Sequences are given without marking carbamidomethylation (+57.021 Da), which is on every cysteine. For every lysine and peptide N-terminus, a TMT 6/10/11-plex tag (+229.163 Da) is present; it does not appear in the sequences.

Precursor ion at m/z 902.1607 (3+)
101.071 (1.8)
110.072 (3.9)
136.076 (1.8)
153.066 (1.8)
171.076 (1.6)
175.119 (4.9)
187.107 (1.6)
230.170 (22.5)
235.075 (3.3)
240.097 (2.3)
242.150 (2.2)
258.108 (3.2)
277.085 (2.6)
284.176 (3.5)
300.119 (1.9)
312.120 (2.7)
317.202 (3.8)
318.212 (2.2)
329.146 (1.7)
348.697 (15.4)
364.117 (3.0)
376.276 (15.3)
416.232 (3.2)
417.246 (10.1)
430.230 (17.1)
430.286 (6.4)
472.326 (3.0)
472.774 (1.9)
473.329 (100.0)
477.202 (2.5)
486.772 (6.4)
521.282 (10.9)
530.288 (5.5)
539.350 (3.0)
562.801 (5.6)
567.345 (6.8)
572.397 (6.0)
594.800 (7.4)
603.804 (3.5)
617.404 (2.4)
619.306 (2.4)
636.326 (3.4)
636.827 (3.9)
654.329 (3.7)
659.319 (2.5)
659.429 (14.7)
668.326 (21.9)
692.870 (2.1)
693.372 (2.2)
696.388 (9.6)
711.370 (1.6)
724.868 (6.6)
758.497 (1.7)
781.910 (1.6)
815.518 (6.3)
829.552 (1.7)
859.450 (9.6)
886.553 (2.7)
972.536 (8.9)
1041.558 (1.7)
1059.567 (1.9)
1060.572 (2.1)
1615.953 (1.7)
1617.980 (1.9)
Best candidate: SLHEYLSM(ox)ELLQEAGVSVPK
Estimated confidence: confident, 99%
Modified residues: oxidation on M8 | Molecular formula: C115[13C]8H200N26[15N]2O37S | Mass error: +1.6 ppm | Explained intensity: 84% | Bond coverage: 17 of 19 | Specificity: one end was not made by the enzyme
Peak labels:
101.071 → immonium Q
110.072 → immonium H
136.076 → immonium Y
187.107 → int(VS)
230.170 → intact tag
235.075 → int(SM(ox))
240.097 → int(QE-H2O)
242.150 → int(LQ)
258.108 → int(QE)
277.085 → int(M(ox)E)
284.176 → b3(2+)
317.202 → b1
329.146 → int(QEA)
348.697 → b4(2+)
364.117 → int(SM(ox)E)
376.276 → y1
430.230 → b5(2+)
430.286 → b2
473.329 → y2
477.202 → int(LSM(ox)E)
486.772 → b6(2+)
521.282 → b7-H2O(2+)
530.288 → b7(2+)
539.350 → a3
567.345 → b3
572.397 → y3
594.800 → b8-H2O(2+)
603.804 → b8(2+)
659.319 → b9-H2O(2+)
659.429 → y4
668.326 → b9(2+)
696.388 → b4
724.868 → b10(2+)
758.497 → y5
815.518 → y6
859.450 → b5
886.553 → y7
972.536 → b6
1041.558 → b7-H2O
1059.567 → b7
1060.572 → b7 isotope

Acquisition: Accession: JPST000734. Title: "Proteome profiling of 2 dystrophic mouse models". The material is from Mus musculus. The sample: strain: C57BL/6 background; material: tibialis anterior muscle; health: mixed: healthy and Duchenne muscular dystrophy models; multiplexed genotypes: wild type, mdx, mdx52 (3 mice each); fraction: IEF fraction 67. Digestion was done with trypsin. Note that the data were acquired on Q Exactive with HCD fragmentation.